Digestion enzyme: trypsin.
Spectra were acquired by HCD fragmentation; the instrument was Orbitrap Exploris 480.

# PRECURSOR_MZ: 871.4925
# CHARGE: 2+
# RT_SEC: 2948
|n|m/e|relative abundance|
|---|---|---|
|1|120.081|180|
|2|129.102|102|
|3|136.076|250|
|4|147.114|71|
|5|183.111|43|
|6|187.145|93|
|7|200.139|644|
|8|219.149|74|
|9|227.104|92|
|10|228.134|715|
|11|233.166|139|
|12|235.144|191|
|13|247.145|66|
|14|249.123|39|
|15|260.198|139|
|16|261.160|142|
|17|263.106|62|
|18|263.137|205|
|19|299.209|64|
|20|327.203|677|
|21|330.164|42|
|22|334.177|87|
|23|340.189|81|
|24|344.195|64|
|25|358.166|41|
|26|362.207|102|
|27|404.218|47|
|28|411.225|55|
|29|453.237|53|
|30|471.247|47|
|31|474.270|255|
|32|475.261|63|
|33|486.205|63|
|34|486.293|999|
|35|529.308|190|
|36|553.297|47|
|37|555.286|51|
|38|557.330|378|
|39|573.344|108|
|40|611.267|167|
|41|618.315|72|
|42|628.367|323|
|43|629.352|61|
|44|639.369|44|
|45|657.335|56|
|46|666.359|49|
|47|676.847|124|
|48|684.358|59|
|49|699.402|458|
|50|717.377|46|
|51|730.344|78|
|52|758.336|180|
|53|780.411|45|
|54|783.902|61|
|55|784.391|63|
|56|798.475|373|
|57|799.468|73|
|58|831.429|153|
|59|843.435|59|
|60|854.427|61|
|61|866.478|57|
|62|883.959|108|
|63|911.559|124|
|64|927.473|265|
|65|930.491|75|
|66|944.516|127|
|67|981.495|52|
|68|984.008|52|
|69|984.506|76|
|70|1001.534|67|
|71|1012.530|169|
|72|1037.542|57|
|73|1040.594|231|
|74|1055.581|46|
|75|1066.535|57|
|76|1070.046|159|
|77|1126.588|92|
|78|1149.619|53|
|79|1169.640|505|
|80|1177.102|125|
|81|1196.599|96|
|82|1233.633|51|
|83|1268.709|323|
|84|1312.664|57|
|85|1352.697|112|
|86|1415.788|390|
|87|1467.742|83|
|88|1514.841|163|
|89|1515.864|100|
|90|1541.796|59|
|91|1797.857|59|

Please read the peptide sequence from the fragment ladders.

For precursor m/z 871.4925 and charge 2+: neutral mass 1740.970 Da.

y series | from C-terminus | start H2O + H+ (19.018):
y1 147.114: +128.096 = K
y2 260.198: +113.084 = L/I
y4 486.293: +226.095 = maybe E + P; order not shown
y5 557.330: +71.037 = A
y6 628.367: +71.037 = A
y7 699.402: +71.035 = A
y8 798.475: +99.073 = V
y9 911.559: +113.084 = L/I
y10 1040.594: +129.035 = E
y11 1169.640: +129.046 = E
y12 1268.709: +99.069 = V
y13 1415.788: +147.079 = F
y14 1514.841: +99.053 = V
Gap between the last y ion and the whole peptide (MH+): 227.14 = maybe A + R, or L/I + N, or Q + V; order not shown

b ladder (N-terminus first), start = proton (1.007):
b2 228.134: +227.127 = maybe A + R, or L/I + N, or Q + V; order not shown
b3 327.203: +99.069 = V
b4 474.270: +147.067 = F
b5 573.344: +99.074 = V
b7 831.429: +258.085 = possibly E + E
b8 944.516: +113.087 = L/I

These steps get as far as <gap 227.127>VFVEELVAAA<gap 226.095>LK, leaving the gaps open. Leu and Ile weigh the same, so both are written L.

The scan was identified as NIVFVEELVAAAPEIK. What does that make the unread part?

NI accounts for the 227.127 gap (calc. 227.127).
PE accounts for the 226.095 gap (calc. 226.095).
Whole peptide: calculated 1740.966 Da, measured 1740.970.

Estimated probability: 99%
Peak assignments: 486.293 [y(4)], 228.134 [b(2)], 327.203 [b(3)], 200.139 [a(2)], 1169.640 [y(11)], 699.402 [y(7)], 1415.788 [y(13)], 557.330 [y(5)], 798.475 [y(8)], 1268.709 [y(12)], 628.367 [y(6)], 927.473 [b(8)-NH3], 474.270 [b(4)], 1040.594 [y(10)], 120.081 [immonium F], 1514.841 [y(14)], 831.429 [b(7)], 260.198 [y(2)], 944.516 [b(8)], 911.559 [y(9)], 573.344 [b(5)], 129.102 [y(1)-H2O], 227.104 [int(PE)], 340.189 [int(PEI)], 219.149 [int(VF-CO)], 147.114 [y(1)], 247.145 [int(VF)], 299.209 [a(3)], 411.225 [int(APEI)], 471.247 [int(VEEL)]